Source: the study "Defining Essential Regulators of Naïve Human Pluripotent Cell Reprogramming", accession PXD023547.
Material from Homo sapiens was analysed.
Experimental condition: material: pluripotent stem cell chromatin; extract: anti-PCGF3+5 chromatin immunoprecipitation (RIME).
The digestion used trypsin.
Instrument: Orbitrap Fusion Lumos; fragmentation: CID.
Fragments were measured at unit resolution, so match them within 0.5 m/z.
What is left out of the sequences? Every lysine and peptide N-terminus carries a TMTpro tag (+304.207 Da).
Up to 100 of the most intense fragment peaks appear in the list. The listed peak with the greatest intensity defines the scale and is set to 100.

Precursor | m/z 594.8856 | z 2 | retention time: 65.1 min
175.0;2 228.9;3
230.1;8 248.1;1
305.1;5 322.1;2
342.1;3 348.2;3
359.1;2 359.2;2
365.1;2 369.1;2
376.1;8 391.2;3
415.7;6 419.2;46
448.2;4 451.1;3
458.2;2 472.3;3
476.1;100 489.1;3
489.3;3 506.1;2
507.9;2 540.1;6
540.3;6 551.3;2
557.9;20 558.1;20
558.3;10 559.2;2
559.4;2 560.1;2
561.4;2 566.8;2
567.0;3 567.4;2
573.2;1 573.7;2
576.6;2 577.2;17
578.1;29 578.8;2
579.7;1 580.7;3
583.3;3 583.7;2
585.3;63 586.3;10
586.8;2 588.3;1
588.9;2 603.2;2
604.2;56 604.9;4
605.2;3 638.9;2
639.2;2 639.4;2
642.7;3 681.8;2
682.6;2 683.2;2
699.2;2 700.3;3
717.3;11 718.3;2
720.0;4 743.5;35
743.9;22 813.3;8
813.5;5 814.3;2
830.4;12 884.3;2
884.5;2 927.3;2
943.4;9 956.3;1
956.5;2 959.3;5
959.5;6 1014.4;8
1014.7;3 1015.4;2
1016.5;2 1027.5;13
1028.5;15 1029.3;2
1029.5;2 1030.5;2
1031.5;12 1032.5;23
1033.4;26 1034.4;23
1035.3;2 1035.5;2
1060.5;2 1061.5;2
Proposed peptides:
1. ALDILLAR: 0.99
Modified residues: only the fixed ones; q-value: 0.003; Protein match: E3 ubiquitin-protein ligase TRIM71 (TRIM71, Q2Q1W2); Residues: 427-434
Annotated peaks: 228.9 -> y2-NH3 | 348.2 -> a1 | 359.1 -> y3 | 376.1 -> b1 | 472.3 -> y4 | 489.3 -> b2 | 585.3 -> y5 | 586.3 -> y5+i | 604.2 -> b3 | 700.3 -> y6 | 717.3 -> b4 | 718.3 -> b4+i | 813.3 -> y7 | 830.4 -> b5 | 943.4 -> b6 | 1014.4 -> b7